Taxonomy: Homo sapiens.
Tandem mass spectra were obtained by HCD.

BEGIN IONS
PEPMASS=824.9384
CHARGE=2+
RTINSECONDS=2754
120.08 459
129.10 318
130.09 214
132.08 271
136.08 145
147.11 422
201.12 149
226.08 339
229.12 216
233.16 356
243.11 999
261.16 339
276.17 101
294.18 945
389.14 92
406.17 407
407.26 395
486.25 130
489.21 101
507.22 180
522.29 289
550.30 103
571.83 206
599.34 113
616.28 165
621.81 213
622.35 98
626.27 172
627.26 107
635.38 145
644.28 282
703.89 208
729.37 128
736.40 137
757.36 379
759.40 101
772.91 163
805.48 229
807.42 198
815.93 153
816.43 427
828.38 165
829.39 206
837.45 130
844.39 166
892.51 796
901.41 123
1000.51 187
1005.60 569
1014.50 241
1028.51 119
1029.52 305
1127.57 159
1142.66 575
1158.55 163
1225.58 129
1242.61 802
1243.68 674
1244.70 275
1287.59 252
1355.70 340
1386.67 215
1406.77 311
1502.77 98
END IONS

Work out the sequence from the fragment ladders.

Given a precursor m/z of 824.9384 and a charge of 2+, the neutral mass equals 1647.862 Da.

Reading the y ions from the C-terminus, with water plus a proton (19.018) as the start:
y1 147.11: +128.09 = K
y2 294.18: +147.07 = F
y3 407.26: +113.08 = L/I
y4 522.29: +115.03 = D
y5 635.38: +113.09 = L/I
y7 805.48: +170.10 = a mass that would fit A + V, or G + L/I
y8 892.51: +87.03 = S
y9 1005.60: +113.09 = L/I
y10 1142.66: +137.06 = H
y12 1406.77: +264.11 = a mass that would fit T + Y
Between the last y ion and the whole peptide (MH+): 242.10 = a mass that would fit N + Q

For the b series, read from the N-terminus and start from a proton (1.007):
b2 243.11: +242.10 = a mass that would fit N + Q
b3 406.17: +163.06 = Y
b4 507.22: +101.05 = T
b5 644.28: +137.06 = H
b6 757.36: +113.08 = L/I
b7 844.39: +87.03 = S
b8 901.41: +57.02 = G
b9 1014.50: +113.09 = L/I
b10 1127.57: +113.07 = L/I
b11 1242.61: +115.04 = D
b12 1355.70: +113.09 = L/I
b13 1502.77: +147.07 = F
Gap from the last b ion to MH+ - H2O: 128.09 = K

These steps get as far as [242.10 Da]YTHLSGLLDLFK, leaving the gaps open. Each L may be isoleucine.

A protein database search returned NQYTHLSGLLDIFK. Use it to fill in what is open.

Gap 242.10 -> NQ (242.102)
Peptide mass: 1647.862 Da (calculated).

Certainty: 99%
Annotation: 243.11 is b2; 294.18 is y2; 1242.61 is b11; 892.51 is y8; 1142.66 is y10; 1005.60 is y9; 120.08 is F immonium; 816.43 is parent-NH3++; 147.11 is y1; 406.17 is b3; 407.26 is y3; 757.36 is b6; 233.16 is IF-CO internal; 1355.70 is b12; 226.08 is b2-NH3; 261.16 is IF internal; 129.10 is y1-H2O; 1406.77 is y12; 522.29 is y4; 644.28 is b5; 1014.50 is b9; 805.48 is y7; 229.12 is LD internal; 130.09 is y1-NH3; 621.81 is b11++; 703.89 is y12++; 571.83 is y10++; 507.22 is b4; 626.27 is b5-H2O; 844.39 is b7; 616.28 is a5; 1127.57 is b10; 815.93 is parent-H2O++; 201.12 is LS internal; 136.08 is Y immonium; 635.38 is y5; 1225.58 is b11-NH3; 729.37 is a6; 901.41 is b8; 276.17 is y2-H2O; 759.40 is y13-NH3++; 489.21 is b4-H2O; 622.35 is y11++; 1502.77 is b13; 389.14 is b3-NH3